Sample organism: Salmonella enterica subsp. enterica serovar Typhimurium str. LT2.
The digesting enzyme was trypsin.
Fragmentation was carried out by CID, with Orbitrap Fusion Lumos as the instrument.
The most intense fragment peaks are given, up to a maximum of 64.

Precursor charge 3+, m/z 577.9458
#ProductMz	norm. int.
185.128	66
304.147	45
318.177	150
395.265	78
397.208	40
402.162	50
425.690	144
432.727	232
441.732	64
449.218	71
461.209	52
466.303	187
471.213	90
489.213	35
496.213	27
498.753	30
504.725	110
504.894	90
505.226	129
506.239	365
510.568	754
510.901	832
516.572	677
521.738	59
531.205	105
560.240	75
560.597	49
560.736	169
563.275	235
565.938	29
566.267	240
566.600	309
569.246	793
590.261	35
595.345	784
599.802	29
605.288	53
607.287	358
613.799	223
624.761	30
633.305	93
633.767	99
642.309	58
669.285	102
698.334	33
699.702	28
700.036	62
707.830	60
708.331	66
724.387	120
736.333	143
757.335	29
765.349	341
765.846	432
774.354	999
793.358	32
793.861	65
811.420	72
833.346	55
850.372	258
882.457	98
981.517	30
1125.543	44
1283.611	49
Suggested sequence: LAPLAEESANETGMGNK [0.99]
Modified residues: none
Formula: C71H118N20O28S
Theoretical neutral mass: 1730.8145 Da
Precursor error: +0.6 ppm
Bonds covered: 12 of 16
Specificity: one end was not made by the enzyme
Ion assignments: 185.128 -> b(2), 304.147 -> y(6)(2+), 318.177 -> y(3), 395.265 -> b(4), 402.162 -> internal ESAN, 425.690 -> y(8)(2+), 449.218 -> y(4), 461.209 -> y(9)(2+), 466.303 -> b(5), 489.213 -> y(5)-17, 496.213 -> y(10)-17(2+), 504.725 -> y(10)(2+), 505.226 -> y(10)(2+)+i, 506.239 -> y(5), 516.572 -> y(15)(3+), 560.240 -> y(11)-18(2+), 560.736 -> y(11)-17(2+), 569.246 -> y(11)(2+), 590.261 -> y(6)-17, 595.345 -> b(6), 607.287 -> y(6), 624.761 -> y(12)-18(2+), 633.767 -> y(12)(2+), 669.285 -> y(13)(2+), 724.387 -> b(7), 736.333 -> y(7), 765.349 -> y(15)-18(2+), 765.846 -> y(15)-17(2+), 774.354 -> y(15)(2+), 811.420 -> b(8), 833.346 -> y(8)-17, 850.372 -> y(8), 882.457 -> b(9), 1125.543 -> b(11), 1283.611 -> b(13)